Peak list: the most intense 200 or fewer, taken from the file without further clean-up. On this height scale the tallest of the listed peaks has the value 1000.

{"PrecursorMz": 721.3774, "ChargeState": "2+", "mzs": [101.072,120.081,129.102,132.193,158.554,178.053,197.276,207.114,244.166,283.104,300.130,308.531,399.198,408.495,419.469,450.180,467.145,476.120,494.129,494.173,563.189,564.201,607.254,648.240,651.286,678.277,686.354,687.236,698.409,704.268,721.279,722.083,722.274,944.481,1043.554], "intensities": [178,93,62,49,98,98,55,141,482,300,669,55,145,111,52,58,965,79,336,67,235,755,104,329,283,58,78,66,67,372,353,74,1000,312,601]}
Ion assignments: 244.166 y2 +PK, 698.409 y7, 944.481 y9 +DM, 1043.554 y10 +V, 300.130 b3 +NGQ, 399.198 b4 +V, 129.102 y1-H2O, 283.104 b3-NH3, 101.072 imm Q
Call: NGQVVDMLNGAVPK (confidence 90%)
PTMs: none; Chemical formula: C61H104N18O20S; Calculated monoisotopic mass: 1440.7395 Da; Precursor error: +0.5 ppm; Explained intensity: 32%; Bonds covered: 5 of 13; Precursor neutral mass: 1440.740 Da

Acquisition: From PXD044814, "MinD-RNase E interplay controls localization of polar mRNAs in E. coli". Species: Escherichia coli. Experimental condition: strain: chi1488 (minicell-producing); material: minicells (cell poles); extract: anti-GFP pull-down of MS2-GFP-bound RNA, on-bead tryptic digest. The peptides result from digestion with trypsin. Spectra were acquired on Q Exactive Plus. Multiply charged fragments may be listed at their singly charged m/z, since the data were charge-deconvoluted.